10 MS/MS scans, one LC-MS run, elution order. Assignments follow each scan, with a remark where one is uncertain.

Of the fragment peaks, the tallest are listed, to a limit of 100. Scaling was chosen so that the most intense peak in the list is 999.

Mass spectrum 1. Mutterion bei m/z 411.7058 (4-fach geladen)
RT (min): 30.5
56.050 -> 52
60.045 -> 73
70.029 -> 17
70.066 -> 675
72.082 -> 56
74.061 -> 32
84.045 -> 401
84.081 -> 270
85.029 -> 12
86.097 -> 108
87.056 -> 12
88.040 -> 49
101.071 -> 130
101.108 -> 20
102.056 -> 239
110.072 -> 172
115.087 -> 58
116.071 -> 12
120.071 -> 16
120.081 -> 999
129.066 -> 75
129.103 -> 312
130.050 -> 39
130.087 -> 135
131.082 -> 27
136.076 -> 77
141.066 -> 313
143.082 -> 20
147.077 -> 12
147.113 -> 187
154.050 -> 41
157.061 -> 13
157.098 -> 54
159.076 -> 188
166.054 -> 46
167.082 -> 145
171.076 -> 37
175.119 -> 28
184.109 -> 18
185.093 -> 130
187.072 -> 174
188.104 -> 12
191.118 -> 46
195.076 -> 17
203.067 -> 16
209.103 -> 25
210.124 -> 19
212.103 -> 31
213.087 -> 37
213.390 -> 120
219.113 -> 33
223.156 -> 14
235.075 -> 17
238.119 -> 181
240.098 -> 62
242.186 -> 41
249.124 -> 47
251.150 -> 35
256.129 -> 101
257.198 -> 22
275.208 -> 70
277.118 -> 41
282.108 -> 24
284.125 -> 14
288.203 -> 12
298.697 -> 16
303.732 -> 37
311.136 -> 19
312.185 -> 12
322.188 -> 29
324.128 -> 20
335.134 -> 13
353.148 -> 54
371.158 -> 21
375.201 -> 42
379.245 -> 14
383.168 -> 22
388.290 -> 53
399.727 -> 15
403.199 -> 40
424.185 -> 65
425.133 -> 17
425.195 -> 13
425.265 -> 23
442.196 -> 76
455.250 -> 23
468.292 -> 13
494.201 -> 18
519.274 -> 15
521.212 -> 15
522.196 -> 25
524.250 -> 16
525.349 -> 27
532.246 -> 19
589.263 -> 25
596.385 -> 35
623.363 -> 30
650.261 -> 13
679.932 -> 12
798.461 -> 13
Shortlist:
1. ADPSAFEQSDAHLKK, near certain
Chemical formula: C71H110N20O25
Monoisotopic mass: 1642.7951 Da
Mass error: -0.6 ppm
Explained intensity: 75%
Observed mass: 1642.794 Da
Residues the ladder does not order: A1-D2, E7-Q8, S9-D10
Marked peaks:
- y(1), 147.113
- y(1)++, 74.061
- y(2), 275.208
- y(3), 388.290
- y(4), 525.349
- y(5), 596.385
- y(5)++, 298.697
- y(7), 798.461
- y(7)++, 399.727
- b(2), 187.072
- b(3), 284.125
- b(4), 371.158
- b(5), 442.196
- b(6), 589.263
- y(1)-H2O, 129.103
- y(1)-NH3, 130.087
- y(2)-H2O, 257.198
- y(8)-NH3++, 455.250
- y(9)-H2O++, 519.274
- b(4)-H2O, 353.148
- b(5)-H2O, 424.185
- a(2), 159.076
- a(3), 256.129
- int. PS-CO, 157.098
- int. PS-H2O, 167.082
- int. PS, 185.093
- int. AF-CO, 191.118
- int. SD, 203.067
- int. AH, 209.103
- int. DP, 213.087
- int. AF, 219.113
- int. HL-CO, 223.156
- int. LK, 242.186
- int. FE-CO, 249.124
- int. HL, 251.150
- int. FE, 277.118
- int. AHL, 322.188
- int. DAH, 324.128
- int. HLK, 379.245
- int. PSAF, 403.199
- imm. S, 60.045
- imm. P, 70.066
- imm. E-H2O, 84.045
- imm. K-NH3, 84.081
- imm. L/I, 86.097
- imm. D, 88.040
- imm. Q, 101.071
- imm. K, 101.108
- imm. E, 102.056
- imm. H, 110.072
- imm. F, 120.081

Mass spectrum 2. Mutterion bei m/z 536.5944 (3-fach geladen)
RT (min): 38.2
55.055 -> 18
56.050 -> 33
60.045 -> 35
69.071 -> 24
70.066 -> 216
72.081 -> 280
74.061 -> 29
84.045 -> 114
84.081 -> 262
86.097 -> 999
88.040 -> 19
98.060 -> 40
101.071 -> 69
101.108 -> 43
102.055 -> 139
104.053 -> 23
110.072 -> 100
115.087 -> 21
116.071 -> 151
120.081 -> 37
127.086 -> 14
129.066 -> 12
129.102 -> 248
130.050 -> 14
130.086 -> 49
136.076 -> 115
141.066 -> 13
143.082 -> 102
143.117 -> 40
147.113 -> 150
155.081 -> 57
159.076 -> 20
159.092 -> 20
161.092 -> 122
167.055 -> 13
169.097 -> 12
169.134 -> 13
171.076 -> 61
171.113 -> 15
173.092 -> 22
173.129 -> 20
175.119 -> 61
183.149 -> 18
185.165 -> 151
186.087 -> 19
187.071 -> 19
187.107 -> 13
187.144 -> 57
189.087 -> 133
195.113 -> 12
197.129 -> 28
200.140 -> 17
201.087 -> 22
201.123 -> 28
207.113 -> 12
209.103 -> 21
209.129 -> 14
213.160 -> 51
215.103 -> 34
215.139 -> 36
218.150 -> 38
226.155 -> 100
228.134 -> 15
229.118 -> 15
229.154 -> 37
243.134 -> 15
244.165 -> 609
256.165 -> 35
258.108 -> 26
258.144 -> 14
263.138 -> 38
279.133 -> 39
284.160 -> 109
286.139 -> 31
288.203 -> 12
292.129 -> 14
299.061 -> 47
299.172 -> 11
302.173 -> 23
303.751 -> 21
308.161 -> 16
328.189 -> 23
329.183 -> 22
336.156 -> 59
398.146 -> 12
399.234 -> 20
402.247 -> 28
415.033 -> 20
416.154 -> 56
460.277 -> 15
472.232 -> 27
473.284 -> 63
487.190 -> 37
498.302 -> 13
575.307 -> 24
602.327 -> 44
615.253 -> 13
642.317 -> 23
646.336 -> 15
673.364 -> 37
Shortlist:
1. STIVDAYQAHYDPK, very likely
Chemical formula: C72H106N18O24
Monoisotopic mass: 1606.7627 Da
Mass error: -0.8 ppm
Explained intensity: 71%
From protein: 3-oxoacyl-(Acyl-carrier-protein) synthase (FTRO_0080560, A0A3F3H184)
Taxon: Fructobacillus tropaeoli
Observed mass: 1606.761 Da
Residues the ladder does not order: S1-T2, V4-D12
Marked peaks:
- y(1), 147.113
- y(1)++, 74.061
- y(2), 244.165
- b(2), 189.087
- b(3), 302.173
- y(1)-H2O, 129.102
- y(1)-NH3, 130.086
- y(2)-H2O, 226.155
- b(2)-H2O, 171.076
- b(3)-H2O, 284.160
- a(1), 60.045
- a(2), 161.092
- int. DA-CO, 159.076
- int. IV-CO, 185.165
- int. DA, 187.071
- int. VD-CO, 187.107
- int. TI-CO, 187.144
- int. TI-H2O, 197.129
- int. AH, 209.103
- int. IV, 213.160
- int. VD, 215.103
- int. TI, 215.139
- int. VDA, 286.139
- int. YQ, 292.129
- int. IVD, 328.189
- int. HYD, 416.154
- int. AHYD, 487.190
- imm. P, 70.066
- imm. V, 72.081
- imm. Q-NH3, 84.045
- imm. K-NH3, 84.081
- imm. L/I, 86.097
- imm. D, 88.040
- imm. Q, 101.071
- imm. K, 101.108
- imm. H, 110.072
- imm. Y, 136.076

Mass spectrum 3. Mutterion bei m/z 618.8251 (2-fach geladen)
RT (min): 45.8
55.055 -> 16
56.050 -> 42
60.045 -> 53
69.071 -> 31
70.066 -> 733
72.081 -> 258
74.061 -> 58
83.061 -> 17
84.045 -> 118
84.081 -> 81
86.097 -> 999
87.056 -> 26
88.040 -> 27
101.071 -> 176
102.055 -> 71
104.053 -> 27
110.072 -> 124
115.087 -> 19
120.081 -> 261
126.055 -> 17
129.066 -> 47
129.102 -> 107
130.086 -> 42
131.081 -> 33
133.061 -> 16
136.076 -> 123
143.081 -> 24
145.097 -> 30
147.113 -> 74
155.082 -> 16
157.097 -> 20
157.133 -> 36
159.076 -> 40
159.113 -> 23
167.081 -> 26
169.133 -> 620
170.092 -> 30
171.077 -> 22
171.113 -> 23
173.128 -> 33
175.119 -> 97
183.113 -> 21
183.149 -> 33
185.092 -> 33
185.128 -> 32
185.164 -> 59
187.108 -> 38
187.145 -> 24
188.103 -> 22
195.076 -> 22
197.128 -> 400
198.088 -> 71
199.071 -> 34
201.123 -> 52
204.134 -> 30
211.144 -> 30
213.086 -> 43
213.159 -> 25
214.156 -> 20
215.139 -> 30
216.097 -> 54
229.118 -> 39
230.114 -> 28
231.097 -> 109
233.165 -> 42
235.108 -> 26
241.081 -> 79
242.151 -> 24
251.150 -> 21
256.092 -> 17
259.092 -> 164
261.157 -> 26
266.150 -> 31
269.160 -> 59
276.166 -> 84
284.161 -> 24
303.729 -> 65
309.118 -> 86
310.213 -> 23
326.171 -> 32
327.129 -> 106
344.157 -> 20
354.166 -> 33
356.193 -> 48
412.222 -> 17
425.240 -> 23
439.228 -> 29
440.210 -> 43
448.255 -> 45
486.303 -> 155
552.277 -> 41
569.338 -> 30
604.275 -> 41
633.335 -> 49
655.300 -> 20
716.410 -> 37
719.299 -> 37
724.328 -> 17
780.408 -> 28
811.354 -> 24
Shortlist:
1. QSQLFM(ox)PTLR, near certain
Chemical formula: C54H89N15O16S
Monoisotopic mass: 1235.6332 Da
Mass error: +1.9 ppm
Explained intensity: 42%
From protein: Proline--tRNA ligase (proS, A0ABM9MRV8)
Taxon: Fructobacillus tropaeoli
Observed mass: 1235.636 Da
Residues the ladder does not order: Q1-S2, P7-L9
Marked peaks:
- y(1), 175.119
- y(4), 486.303
- y(5), 633.335
- y(6), 780.408
- b(2), 216.097
- b(3), 344.157
- y(5)-CH4SO, 569.338
- y(6)-CH4SO, 716.410
- b(2)-H2O, 198.088
- b(2)-NH3, 199.071
- b(3)-NH3, 327.129
- b(4)-H2O, 439.228
- b(4)-NH3, 440.210
- a(1), 101.071
- a(2), 188.103
- imm. S, 60.045
- imm. P, 70.066
- imm. T, 74.061
- imm. Q-NH3, 84.045
- imm. L/I, 86.097
- imm. M, 104.053
- imm. F, 120.081

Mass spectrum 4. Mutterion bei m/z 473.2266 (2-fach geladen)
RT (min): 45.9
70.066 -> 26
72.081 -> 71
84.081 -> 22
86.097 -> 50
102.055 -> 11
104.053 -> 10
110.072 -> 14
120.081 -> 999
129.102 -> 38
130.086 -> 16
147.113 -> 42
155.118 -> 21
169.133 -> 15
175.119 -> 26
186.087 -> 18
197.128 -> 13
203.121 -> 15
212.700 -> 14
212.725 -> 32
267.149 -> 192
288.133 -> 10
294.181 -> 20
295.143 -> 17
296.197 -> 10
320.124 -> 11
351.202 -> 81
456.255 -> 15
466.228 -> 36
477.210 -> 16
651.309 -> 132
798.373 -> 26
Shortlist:
1. FFGQDGFK, near certain
Chemical formula: C46H60N10O12
Monoisotopic mass: 944.4392 Da
Mass error: -0.6 ppm
Explained intensity: 82%
From protein: Phosphoglucosamine mutase (glmM, A0A3F3H258)
Taxon: Fructobacillus tropaeoli
Observed mass: 944.439 Da
Residues the ladder does not order: G3-Q4
Marked peaks:
- y(1), 147.113
- y(2), 294.181
- y(3), 351.202
- y(4), 466.228
- y(6), 651.309
- y(7), 798.373
- b(2), 295.143
- y(1)-H2O, 129.102
- y(1)-NH3, 130.086
- a(2), 267.149
- int. GQ, 186.087
- int. DGF, 320.124
- imm. K-NH3, 84.081
- imm. F, 120.081

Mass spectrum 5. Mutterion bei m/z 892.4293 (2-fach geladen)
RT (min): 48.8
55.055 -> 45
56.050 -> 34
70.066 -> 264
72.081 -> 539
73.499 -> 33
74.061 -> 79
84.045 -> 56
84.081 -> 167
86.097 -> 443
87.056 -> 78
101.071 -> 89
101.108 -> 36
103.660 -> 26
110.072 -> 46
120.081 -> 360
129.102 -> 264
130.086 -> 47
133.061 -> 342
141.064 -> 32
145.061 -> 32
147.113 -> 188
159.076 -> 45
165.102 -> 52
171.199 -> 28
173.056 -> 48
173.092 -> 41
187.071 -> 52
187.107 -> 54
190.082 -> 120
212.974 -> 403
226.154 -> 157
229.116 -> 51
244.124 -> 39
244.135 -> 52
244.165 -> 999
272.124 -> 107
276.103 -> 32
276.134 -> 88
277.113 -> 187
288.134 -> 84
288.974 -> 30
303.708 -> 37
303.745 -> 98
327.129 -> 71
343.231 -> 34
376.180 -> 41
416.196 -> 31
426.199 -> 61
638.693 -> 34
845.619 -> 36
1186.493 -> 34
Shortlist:
1. GTFQM(ox)VFDHYQAVPK, very likely
Chemical formula: C82H118N20O23S
Monoisotopic mass: 1782.8399 Da
Mass error: +2.3 ppm
Explained intensity: 57%
From protein: Elongation factor G (fusA, A0A3F3HA15)
Taxon: Fructobacillus tropaeoli
Observed mass: 1782.844 Da
Residues the ladder does not order: G1-T2, F3-A12
Marked peaks:
- y(1), 147.113
- y(2), 244.165
- y(3), 343.231
- b(2), 159.076
- y(1)-H2O, 129.102
- y(1)-NH3, 130.086
- y(2)-H2O, 226.154
- b(2)-H2O, 141.064
- b(3)-H2O, 288.134
- b(4)-H2O, 416.196
- int. QM(ox), 276.103
- int. FQ, 276.134
- imm. P, 70.066
- imm. V, 72.081
- imm. T, 74.061
- imm. Q-NH3, 84.045
- imm. K-NH3, 84.081
- imm. Q, 101.071
- imm. K, 101.108
- imm. H, 110.072
- imm. F, 120.081

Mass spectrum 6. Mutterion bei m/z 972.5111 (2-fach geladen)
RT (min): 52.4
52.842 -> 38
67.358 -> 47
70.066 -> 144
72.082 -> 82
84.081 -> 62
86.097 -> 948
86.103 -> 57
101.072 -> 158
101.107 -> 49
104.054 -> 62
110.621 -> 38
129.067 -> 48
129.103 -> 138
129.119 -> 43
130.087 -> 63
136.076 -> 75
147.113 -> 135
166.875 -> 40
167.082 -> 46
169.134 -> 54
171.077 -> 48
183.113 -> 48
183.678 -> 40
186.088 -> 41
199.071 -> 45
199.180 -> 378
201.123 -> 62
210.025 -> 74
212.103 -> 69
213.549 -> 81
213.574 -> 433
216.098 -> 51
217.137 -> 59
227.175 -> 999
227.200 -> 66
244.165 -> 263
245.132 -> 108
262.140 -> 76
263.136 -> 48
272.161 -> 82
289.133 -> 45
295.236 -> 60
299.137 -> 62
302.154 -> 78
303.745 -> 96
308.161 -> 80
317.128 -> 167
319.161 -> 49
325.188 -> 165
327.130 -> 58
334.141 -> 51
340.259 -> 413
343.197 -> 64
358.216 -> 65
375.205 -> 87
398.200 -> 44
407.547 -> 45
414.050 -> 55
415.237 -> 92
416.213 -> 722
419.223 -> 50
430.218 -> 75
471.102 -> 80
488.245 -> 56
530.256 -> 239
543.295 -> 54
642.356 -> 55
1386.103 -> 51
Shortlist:
1. LLIMGQVTESQTINPGDK, very likely
Chemical formula: C83H142N22O29S
Monoisotopic mass: 1943.0034 Da
Mass error: +2.2 ppm
Explained intensity: 68%
From protein: Cell shape-determining protein MreC (mreC, A0A3F3H172)
Taxon: Fructobacillus tropaeoli
Observed mass: 1943.008 Da
Residues the ladder does not order: M4-I13
Marked peaks:
- y(1), 147.113
- y(2), 262.140
- y(3), 319.161
- y(4), 416.213
- y(5), 530.256
- b(2), 227.175
- b(3), 340.259
- y(1)-H2O, 129.103
- y(1)-NH3, 130.087
- y(4)-H2O, 398.200
- a(2), 199.180
- int. VT-H2O, 183.113
- int. GQ, 186.088
- int. VT, 201.123
- int. NP, 212.103
- int. SQ, 216.098
- int. IM-CO, 217.137
- int. IM, 245.132
- int. IMG, 302.154
- int. MGQ, 317.128
- int. INP, 325.188
- int. QTI, 343.197
- int. LIM, 358.216
- int. LIMG, 415.237
- imm. P, 70.066
- imm. V, 72.082
- imm. K-NH3, 84.081
- imm. L/I, 86.097
- imm. Q, 101.072
- imm. K, 101.107
- imm. M, 104.054

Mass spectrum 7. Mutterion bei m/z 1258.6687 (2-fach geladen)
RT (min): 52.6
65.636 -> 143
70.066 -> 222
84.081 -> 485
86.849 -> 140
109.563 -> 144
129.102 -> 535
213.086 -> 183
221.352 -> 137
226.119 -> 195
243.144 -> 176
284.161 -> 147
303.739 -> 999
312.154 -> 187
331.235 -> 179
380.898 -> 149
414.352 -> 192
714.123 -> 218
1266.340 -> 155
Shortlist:
1. KNPDVTVGYTQELLTPETAQLAK, toss-up
Observed mass: 2515.323 Da
Marked peaks:
- y(3), 331.235
- b(2), 243.144
- y(1)-H2O, 129.102
- b(2)-NH3, 226.119
- imm. P, 70.066
- imm. K-NH3, 84.081

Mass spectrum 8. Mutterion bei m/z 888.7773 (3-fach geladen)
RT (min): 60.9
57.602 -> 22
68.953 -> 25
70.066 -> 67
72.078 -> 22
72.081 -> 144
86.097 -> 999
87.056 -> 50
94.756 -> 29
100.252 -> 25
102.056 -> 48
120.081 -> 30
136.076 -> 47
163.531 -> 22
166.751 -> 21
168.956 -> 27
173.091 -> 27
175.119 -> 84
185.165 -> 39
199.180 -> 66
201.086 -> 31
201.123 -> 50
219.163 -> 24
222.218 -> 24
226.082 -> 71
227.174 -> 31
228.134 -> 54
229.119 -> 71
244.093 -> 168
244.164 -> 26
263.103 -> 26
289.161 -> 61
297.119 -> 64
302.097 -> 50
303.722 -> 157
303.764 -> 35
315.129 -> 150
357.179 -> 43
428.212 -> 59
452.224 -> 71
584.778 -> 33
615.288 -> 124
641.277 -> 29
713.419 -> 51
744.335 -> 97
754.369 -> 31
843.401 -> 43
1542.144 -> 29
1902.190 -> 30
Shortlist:
1. LPEREELDADINEALIVEYYNR, very likely
Chemical formula: C117H182N30O41
Monoisotopic mass: 2663.3079 Da
Mass error: +0.8 ppm
Explained intensity: 80%
From protein: Small ribosomal subunit protein uS4 (rpsD, A0A3F3HEL2)
Taxon: Fructobacillus tropaeoli
Observed mass: 2663.310 Da
Residues the ladder does not order: L1-E6, L7-D10, I11-I16
Marked peaks:
- y(1), 175.119
- y(2), 289.161
- y(3), 452.224
- y(4), 615.288
- y(5), 744.335
- y(6), 843.401
- b(6), 754.369
- b(10)++, 584.778
- int. EA-CO, 173.091
- int. LI-CO, 199.180
- int. EA, 201.086
- int. LD-CO, 201.123
- int. NE-H2O, 226.082
- int. LI, 227.174
- int. IN, 228.134
- int. LD, 229.119
- int. NE, 244.093
- int. NEA-H2O, 297.119
- int. DAD, 302.097
- int. NEA, 315.129
- int. INE, 357.179
- int. INEA, 428.212
- imm. P, 70.066
- imm. V, 72.081
- imm. L/I, 86.097
- imm. N, 87.056
- imm. E, 102.056
- imm. Y, 136.076

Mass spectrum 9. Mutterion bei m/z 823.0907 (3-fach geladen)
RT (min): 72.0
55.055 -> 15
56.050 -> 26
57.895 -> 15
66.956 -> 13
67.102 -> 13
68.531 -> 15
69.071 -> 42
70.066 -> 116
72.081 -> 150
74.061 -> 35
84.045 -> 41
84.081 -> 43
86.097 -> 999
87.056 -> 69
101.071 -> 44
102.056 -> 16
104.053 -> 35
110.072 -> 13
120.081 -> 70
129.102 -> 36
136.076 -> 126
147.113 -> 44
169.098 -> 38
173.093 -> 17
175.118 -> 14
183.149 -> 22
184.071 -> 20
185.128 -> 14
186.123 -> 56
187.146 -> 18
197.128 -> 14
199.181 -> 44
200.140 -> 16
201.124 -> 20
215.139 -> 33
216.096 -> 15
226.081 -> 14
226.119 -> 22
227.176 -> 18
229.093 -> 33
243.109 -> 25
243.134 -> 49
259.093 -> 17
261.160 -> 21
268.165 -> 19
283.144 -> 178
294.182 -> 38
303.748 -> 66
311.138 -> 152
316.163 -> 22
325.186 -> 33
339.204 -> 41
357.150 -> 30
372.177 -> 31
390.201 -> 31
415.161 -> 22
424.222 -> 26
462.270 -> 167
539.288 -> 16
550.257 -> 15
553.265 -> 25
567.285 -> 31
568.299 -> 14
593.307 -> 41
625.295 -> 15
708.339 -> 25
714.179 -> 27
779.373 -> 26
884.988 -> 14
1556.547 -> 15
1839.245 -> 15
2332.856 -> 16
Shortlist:
1. YFLEEPIQNNIILTADMPAFK, very likely
Chemical formula: C115H175N25O33S
Monoisotopic mass: 2466.2505 Da
Mass error: -0.1 ppm
Explained intensity: 78%
From protein: Ribosomal RNA small subunit methyltransferase E (R53137_KAKDMLNK_00631, A0ABN9YT80)
Taxon: Fructobacillus tropaeoli
Observed mass: 2466.250 Da
Residues the ladder does not order: Y1-F2, E5-A15, P18-A19
Marked peaks:
- y(1), 147.113
- y(1)++, 74.061
- y(2), 294.182
- y(4), 462.270
- y(5), 593.307
- y(6), 708.339
- b(2), 311.138
- b(3), 424.222
- b(4), 553.265
- y(1)-H2O, 129.102
- a(2), 283.144
- int. PA, 169.098
- int. TA, 173.093
- int. LT-CO, 187.146
- int. LT-H2O, 197.128
- int. II-CO, 199.181
- int. LT, 215.139
- int. II, 227.176
- int. NN, 229.093
- int. QN, 243.109
- int. LE, 243.134
- int. EE, 259.093
- int. FL, 261.160
- int. PAF, 316.163
- int. PIQ, 339.204
- int. QNN, 357.150
- int. LEE, 372.177
- int. FLE, 390.201
- int. ADMP, 415.161
- int. PIQNN, 567.285
- imm. P, 70.066
- imm. E-H2O, 84.045
- imm. K-NH3, 84.081
- imm. L/I, 86.097
- imm. N, 87.056
- imm. Q, 101.071
- imm. E, 102.056
- imm. M, 104.053
- imm. F, 120.081
- imm. Y, 136.076

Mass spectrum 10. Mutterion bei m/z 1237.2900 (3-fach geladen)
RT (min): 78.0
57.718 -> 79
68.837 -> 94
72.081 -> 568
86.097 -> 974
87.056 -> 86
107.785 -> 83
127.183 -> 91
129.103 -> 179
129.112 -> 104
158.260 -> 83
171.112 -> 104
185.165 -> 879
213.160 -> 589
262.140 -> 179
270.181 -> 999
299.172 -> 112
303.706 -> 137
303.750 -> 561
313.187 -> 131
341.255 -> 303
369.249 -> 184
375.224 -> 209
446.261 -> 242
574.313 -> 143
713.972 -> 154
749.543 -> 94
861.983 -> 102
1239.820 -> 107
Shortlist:
1. VIGVGGGGSNAVNHMIDEGIQGVDFIVANTDVQALDK, toss-up
Observed mass: 3708.848 Da
Marked peaks:
- y(2), 262.140
- y(3), 375.224
- y(4), 446.261
- y(5), 574.313
- b(2), 213.160
- b(3), 270.181
- b(4), 369.249
- y(1)-H2O, 129.103
- a(2), 185.165
- a(4), 341.255
- int. IG, 171.112
- int. GIQ, 299.172
- int. QAL, 313.187
- imm. V, 72.081
- imm. L/I, 86.097
- imm. N, 87.056

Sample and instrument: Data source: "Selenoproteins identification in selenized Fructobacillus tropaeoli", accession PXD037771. Taxon: Fructobacillus tropaeoli. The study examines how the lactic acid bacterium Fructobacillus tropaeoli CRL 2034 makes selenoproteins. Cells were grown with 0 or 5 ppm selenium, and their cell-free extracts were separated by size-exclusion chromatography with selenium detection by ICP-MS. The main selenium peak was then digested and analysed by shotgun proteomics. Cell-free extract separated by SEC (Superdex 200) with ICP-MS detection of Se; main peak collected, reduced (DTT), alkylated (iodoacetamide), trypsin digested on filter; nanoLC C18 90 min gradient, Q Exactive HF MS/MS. Sample conditions: strain: CRL 2034; material: cell-free extract; medium: MRSf; time: 24 h growth; extract: size-exclusion chromatography selenium peak fraction, trypsin digest. Digestion was done with trypsin. Fragmentation by HCD; spectra measured on Q Exactive HF.